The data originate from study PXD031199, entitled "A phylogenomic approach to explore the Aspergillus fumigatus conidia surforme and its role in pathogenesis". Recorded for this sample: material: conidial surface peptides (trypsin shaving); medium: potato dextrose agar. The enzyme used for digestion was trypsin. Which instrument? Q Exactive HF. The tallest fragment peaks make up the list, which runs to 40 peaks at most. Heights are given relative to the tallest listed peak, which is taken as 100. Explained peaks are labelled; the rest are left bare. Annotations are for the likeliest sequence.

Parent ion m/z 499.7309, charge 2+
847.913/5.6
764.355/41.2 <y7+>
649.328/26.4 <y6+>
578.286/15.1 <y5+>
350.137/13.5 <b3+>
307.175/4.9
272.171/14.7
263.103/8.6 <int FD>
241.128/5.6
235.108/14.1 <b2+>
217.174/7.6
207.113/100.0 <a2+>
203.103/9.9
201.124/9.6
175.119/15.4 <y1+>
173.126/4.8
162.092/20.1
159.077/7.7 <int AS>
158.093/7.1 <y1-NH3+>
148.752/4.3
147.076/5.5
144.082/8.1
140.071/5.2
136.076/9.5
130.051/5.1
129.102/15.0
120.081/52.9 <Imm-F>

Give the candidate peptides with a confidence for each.
- SFDASTQSR: 0.99

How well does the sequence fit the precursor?
We calculate m/z 499.7305, so the error is +0.8 ppm.

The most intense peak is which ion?
m/z 207.113 = a2+; the first 2 residues (SF), charge 1+, minus CO.

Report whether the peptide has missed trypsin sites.
Zero.